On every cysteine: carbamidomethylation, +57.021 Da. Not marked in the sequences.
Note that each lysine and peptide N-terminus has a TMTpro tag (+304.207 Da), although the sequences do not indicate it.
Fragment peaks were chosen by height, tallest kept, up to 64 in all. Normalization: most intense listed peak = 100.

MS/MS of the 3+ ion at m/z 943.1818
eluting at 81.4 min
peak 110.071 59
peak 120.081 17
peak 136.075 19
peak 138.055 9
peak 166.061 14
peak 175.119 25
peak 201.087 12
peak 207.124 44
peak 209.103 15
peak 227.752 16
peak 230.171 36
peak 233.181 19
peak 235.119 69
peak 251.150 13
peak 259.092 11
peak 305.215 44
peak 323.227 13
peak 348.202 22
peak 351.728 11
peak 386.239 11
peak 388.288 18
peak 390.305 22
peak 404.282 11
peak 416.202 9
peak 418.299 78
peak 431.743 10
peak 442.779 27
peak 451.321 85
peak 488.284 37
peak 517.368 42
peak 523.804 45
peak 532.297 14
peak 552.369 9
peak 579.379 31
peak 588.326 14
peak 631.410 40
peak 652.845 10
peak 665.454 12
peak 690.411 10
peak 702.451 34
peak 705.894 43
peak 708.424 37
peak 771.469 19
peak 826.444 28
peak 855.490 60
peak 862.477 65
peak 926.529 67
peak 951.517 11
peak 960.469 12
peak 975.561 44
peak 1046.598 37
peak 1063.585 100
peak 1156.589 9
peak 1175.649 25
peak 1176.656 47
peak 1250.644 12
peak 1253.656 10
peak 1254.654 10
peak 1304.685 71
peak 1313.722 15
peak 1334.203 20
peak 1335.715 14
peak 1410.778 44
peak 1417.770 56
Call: LVNACLAEELPHIHAFEQK [firm]
Modified residues: only the fixed ones
Molecular formula: C115[13C]14H205N29[15N]4O35S
Calculated mass: 2826.5348 Da
Share of listed intensity explained: 72%
Bonds covered: 18 of 18
Organism: Homo sapiens
Precursor neutral mass: 2826.524 Da
Order not shown by the fragments: none
Ion assignments: immonium H 110.071, immonium F 120.081, internal AE 201.087, internal PH-CO 207.124, internal HA 209.103, internal PH 235.119, internal HI 251.150, internal EE 259.092, intact tag 305.215, internal LPH 348.202, a1+ 390.305, b1+ 418.299, y1+ 451.321, b2+ 517.368, y6++ 532.297, y2+ 579.379, b3+ 631.410, y3-H2O+ 690.411, b4+ 702.451, y9++ 705.894, y3+ 708.424, b12++ 826.444, y4+ 855.490, b5+ 862.477, y5+ 926.529, b14++ 951.517, b6+ 975.561, b7+ 1046.598, y6+ 1063.585, b8+ 1175.649, b9+ 1304.685, y8+ 1313.722, y9+ 1410.778, b10+ 1417.770

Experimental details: Taxonomy: Homo sapiens. The sample: material: cells. Digestion enzyme: trypsin. Fragmentation technique: HCD.